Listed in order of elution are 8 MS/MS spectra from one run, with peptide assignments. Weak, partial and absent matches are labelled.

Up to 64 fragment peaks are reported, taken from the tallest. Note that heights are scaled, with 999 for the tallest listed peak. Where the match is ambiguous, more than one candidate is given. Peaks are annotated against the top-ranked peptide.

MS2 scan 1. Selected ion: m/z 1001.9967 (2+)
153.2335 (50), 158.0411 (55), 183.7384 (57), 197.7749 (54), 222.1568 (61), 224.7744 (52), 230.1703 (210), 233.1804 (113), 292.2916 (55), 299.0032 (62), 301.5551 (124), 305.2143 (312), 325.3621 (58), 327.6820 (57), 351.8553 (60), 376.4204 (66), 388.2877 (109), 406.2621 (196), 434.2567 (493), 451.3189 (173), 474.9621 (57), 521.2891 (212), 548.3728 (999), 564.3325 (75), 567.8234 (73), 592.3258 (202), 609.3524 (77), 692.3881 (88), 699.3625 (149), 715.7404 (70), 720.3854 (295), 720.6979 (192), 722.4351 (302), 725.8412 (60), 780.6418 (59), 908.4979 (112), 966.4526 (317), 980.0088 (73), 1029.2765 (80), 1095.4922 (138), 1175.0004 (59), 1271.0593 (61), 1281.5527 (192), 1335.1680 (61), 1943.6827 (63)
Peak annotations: 451.3189 [y1 +K[TMTpro]], 548.3728 [y2 +P], 722.4351 [y4 +SS], 908.4979 [y6 +AD], 434.2567 [b1 +[TMTpro]-E], 521.2891 [b2 +S], 592.3258 [b3 +A], 720.3854 [b4 +Q], 966.4526 [b6 +MD], 1095.4922 [b7 +E], 1281.5527 [b9 +AD], 406.2621 [a1], 564.3325 [a3], 692.3881 [a4], 305.2143 [tag ion]
Best match: [TMTpro]-ESAQMDEADSSPK[TMTpro] [0.99]
Mods: a TMTpro tag on the N-terminus and a TMTpro tag on K13; From protein: Zinc phosphodiesterase ELAC protein 1 (Elac1, D3ZB91); Stretches of unproven order: M5-D6, A8-D9

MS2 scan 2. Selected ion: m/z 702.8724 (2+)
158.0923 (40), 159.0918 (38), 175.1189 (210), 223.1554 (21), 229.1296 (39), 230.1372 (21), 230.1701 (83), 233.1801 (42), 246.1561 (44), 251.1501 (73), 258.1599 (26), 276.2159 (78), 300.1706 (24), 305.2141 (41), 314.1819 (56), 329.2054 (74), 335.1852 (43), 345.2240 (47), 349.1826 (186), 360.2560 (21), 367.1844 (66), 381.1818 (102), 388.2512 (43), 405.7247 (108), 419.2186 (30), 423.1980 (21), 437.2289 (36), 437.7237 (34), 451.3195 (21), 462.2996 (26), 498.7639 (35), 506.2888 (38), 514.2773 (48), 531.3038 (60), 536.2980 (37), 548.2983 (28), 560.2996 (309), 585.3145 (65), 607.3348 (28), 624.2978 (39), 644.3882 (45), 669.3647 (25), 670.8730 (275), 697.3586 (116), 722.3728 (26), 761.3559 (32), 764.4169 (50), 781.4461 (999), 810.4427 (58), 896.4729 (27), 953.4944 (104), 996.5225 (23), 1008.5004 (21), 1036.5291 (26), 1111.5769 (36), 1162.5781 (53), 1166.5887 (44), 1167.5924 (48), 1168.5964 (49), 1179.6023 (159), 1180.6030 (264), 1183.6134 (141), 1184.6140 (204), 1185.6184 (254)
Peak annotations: 175.1189 [y1 +R], 246.1561 [y2 +A], 345.2240 [y3 +V], 531.3038 [y4 +W], 644.3882 [y5 +L], 781.4461 [y6 +H], 896.4729 [y7 +D], 953.4944 [y8 +G], 624.2978 [b3 +[TMTpro]-M[Oxidation]GD], 761.3559 [b4 +H], 381.1818 [b4^2], 437.7237 [b5^2 +L], 158.0923 [y1-17], 229.1296 [y2-17], 514.2773 [y4-17], 314.1819 [y5-17^2], 764.4169 [y6-17], 560.2996 [b3-64], 697.3586 [b4-64], 810.4427 [b5-64], 996.5225 [b6-64], 670.8730 [p-64^2], 423.1980 [internal GDHL], 437.2289 [internal HLW], 536.2980 [internal HLWV], 159.0918 [Imm-W], 305.2141 [tag ion]
Best match: [TMTpro]-M[Oxidation]GDHLWVAR [0.99]
Mods: a TMTpro tag on the N-terminus and oxidation on M1; From protein: Glutamine synthetase (Glul, P09606); Stretches of unproven order: none

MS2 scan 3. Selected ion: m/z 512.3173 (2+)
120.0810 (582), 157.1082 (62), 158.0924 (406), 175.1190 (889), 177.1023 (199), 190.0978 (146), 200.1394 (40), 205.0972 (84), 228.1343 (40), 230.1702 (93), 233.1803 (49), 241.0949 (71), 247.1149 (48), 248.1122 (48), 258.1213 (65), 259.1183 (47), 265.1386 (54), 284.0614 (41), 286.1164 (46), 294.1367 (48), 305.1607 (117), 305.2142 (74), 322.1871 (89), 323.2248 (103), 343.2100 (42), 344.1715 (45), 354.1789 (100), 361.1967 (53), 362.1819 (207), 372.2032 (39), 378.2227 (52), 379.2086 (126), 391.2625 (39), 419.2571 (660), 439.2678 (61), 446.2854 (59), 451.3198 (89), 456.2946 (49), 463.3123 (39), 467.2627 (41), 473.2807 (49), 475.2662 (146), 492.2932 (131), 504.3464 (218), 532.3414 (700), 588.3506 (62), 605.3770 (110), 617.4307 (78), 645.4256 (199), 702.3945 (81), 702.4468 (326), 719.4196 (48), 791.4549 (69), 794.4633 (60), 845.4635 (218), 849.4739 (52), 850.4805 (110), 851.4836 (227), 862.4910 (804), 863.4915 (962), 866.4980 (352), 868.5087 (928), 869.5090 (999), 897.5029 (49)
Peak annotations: 175.1190 [y1 +R], 322.1871 [y2 +F], 379.2086 [y3 +G], 492.2932 [y4 +L], 532.3414 [b3 +[TMTpro]-GVA], 645.4256 [b4 +L], 702.4468 [b5 +G], 157.1082 [y1-18], 158.0924 [y1-17], 305.1607 [y2-17], 361.1967 [y3-18], 362.1819 [y3-17], 475.2662 [y4-17], 504.3464 [a3], 617.4307 [a4], 120.0810 [Imm-F], 305.2142 [tag ion]
Best match: [TMTpro]-GVALGFR [0.40]

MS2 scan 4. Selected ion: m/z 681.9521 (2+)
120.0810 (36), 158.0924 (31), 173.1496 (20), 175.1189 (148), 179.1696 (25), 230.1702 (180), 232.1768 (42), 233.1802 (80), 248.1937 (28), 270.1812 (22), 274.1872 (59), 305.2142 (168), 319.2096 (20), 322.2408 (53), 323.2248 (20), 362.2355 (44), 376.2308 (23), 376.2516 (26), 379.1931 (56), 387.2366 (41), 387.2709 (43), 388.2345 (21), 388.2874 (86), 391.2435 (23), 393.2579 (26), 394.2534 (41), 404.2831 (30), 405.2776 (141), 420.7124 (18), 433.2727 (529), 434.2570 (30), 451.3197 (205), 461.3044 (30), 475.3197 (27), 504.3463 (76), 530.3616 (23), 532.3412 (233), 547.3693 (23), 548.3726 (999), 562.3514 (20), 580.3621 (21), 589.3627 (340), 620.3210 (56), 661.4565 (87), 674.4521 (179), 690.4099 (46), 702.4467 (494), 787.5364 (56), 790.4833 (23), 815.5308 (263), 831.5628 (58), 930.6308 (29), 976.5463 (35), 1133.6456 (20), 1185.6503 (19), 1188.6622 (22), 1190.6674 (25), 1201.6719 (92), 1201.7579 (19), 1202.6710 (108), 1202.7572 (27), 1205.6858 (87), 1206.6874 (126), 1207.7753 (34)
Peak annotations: 451.3197 [y1 +K[TMTpro]], 548.3726 [y2 +P], 661.4565 [y3 +I], 831.5628 [y5 +AV], 404.2831 [b1 +[TMTpro]-V], 532.3412 [b2 +Q], 702.4467 [b4 +AV], 815.5308 [b5 +I], 530.3616 [y2-18], 504.3463 [a2], 674.4521 [a4], 787.5364 [a5], 305.2142 [tag ion]
Best match: [TMTpro]-VQAVIPK[TMTpro] [0.50]

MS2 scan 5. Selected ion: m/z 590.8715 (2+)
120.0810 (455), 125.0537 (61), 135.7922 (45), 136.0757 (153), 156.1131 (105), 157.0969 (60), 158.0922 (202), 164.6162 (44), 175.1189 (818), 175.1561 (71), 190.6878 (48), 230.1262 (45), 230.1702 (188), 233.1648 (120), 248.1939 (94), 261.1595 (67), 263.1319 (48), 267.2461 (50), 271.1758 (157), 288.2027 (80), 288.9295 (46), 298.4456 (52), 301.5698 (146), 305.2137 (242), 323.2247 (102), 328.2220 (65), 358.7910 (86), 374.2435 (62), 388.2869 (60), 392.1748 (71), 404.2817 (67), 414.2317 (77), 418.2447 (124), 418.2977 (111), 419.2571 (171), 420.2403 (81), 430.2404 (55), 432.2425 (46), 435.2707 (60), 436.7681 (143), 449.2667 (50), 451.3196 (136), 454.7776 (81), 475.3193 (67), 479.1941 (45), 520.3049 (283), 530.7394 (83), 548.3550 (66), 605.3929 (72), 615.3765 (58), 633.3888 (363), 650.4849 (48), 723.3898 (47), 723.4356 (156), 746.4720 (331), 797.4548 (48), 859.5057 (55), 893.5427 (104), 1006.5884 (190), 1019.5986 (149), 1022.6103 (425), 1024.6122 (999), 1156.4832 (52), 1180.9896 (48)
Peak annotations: 175.1189 [y1 +R], 288.2027 [y2 +L], 435.2707 [y3 +F], 548.3550 [y4 +L], 419.2571 [b1 +[TMTpro]-N], 520.3049 [b2 +T], 633.3888 [b3 +I], 746.4720 [b4 +L], 893.5427 [b5 +F], 158.0922 [y1-17], 271.1758 [y2-17], 418.2447 [y3-17], 615.3765 [b3-18], 605.3929 [a3], 328.2220 [internal TIL], 374.2435 [internal ILF], 120.0810 [Imm-F], 305.2137 [tag ion]
Best match: [TMTpro]-NTILFLR [0.80]; alternatively [TMTpro]-NTLIFIR [0.10]

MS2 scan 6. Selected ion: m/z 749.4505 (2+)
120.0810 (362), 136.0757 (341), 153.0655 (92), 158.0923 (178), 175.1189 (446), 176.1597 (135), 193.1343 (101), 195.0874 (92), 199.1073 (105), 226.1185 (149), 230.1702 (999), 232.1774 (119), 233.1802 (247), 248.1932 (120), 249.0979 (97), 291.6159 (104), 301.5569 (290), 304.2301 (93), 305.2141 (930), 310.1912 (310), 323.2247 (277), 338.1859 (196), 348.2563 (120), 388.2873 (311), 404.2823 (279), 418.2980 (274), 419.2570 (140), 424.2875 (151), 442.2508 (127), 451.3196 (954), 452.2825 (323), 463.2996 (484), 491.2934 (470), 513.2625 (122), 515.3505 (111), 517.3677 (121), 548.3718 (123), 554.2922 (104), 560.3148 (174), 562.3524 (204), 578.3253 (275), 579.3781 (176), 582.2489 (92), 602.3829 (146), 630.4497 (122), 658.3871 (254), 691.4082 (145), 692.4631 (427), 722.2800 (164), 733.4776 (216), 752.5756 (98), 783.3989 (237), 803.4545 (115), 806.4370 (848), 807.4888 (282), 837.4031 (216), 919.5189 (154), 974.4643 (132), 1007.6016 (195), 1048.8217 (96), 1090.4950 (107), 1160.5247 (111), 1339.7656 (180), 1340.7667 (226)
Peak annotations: 451.3196 [y1 +K[TMTpro]], 579.3781 [y2 +Q], 692.4631 [y3 +L], 807.4888 [y4 +D], 1007.6016 [y6 +SI], 491.2934 [b1 +[TMTpro]-W], 578.3253 [b2 +S], 691.4082 [b3 +I], 806.4370 [b4 +D], 919.5189 [b5 +L], 562.3524 [y2-17], 560.3148 [b2-18], 463.2996 [a1], 305.2141 [tag ion]
Best match: [TMTpro]-WSIDLQK[TMTpro] [0.90]
Mods: a TMTpro tag on the N-terminus and a TMTpro tag on K7; From protein: [Pyruvate dehydrogenase [acetyl-transferring]]-phosphatase 1, mitochondrial (Pdp1, O88483); Stretches of unproven order: none

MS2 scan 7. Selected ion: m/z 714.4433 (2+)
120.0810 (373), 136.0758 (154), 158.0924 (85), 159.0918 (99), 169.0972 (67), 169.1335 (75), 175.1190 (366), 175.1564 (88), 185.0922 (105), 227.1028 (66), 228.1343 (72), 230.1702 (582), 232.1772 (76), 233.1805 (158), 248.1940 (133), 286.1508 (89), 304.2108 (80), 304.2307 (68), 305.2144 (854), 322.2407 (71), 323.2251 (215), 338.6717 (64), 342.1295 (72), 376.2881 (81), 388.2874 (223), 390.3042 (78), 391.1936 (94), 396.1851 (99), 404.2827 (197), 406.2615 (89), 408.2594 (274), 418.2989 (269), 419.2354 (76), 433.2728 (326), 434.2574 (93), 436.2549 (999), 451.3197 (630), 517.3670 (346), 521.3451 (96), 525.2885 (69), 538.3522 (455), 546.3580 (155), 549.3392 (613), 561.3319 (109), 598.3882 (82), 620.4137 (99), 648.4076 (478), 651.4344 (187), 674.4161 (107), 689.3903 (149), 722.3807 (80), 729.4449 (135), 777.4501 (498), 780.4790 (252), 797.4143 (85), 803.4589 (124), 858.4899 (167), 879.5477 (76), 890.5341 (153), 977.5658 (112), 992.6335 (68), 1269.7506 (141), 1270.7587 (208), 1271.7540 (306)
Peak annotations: 451.3197 [y1 +K[TMTpro]], 538.3522 [y2 +S], 651.4344 [y3 +L], 780.4790 [y4 +E], 879.5477 [y5 +V], 992.6335 [y6 +L], 436.2549 [b1 +[TMTpro]-M], 549.3392 [b2 +L], 648.4076 [b3 +V], 777.4501 [b4 +E], 890.5341 [b5 +L], 977.5658 [b6 +S], 408.2594 [a1], 521.3451 [a2], 620.4137 [a3], 305.2144 [tag ion]
Best match: [TMTpro]-MLVELSK[TMTpro] [0.85]
Mods: a TMTpro tag on the N-terminus and a TMTpro tag on K7; From protein: T-complex protein 1 subunit delta (Cct4, Q7TPB1); Stretches of unproven order: none

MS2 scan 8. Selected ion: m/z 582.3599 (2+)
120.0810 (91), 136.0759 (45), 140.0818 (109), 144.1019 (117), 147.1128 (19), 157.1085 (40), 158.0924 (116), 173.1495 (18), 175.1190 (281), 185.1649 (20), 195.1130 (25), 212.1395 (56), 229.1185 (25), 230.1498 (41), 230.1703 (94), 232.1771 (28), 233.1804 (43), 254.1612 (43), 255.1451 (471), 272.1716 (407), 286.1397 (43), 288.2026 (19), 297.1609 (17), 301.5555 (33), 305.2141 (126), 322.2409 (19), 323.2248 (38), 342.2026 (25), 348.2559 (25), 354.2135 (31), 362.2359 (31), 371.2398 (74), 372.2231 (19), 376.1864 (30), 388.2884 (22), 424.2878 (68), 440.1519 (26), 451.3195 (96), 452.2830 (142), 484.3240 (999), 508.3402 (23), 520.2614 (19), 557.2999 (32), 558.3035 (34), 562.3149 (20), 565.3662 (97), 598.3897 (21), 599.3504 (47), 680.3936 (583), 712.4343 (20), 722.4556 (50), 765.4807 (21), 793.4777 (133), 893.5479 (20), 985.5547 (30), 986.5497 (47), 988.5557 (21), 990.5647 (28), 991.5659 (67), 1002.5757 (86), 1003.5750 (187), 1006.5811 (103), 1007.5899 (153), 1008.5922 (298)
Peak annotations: 175.1190 [y1 +R], 371.2398 [y3 +PV], 484.3240 [y4 +L], 599.3504 [y5 +D], 712.4343 [y6 +L], 452.2830 [b1 +[TMTpro]-F], 565.3662 [b2 +L], 680.3936 [b3 +D], 793.4777 [b4 +L], 157.1085 [y1-18], 158.0924 [y1-17], 354.2135 [y3-17], 424.2878 [a1], 765.4807 [a4], 229.1185 [internal LD], 342.2026 [internal LDL], 120.0810 [Imm-F], 305.2141 [tag ion]
Best match: [TMTpro]-FLDLPVR [0.75]; alternatively [TMTpro]-FLDLVPR [0.05]

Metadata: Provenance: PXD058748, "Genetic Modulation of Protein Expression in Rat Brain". Derived from Rattus norvegicus. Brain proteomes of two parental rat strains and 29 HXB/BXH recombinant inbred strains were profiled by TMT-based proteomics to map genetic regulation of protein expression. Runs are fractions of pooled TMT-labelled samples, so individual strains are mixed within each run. Recorded for this sample: material: whole brain. Protease: trypsin. Setup: Orbitrap Fusion, HCD.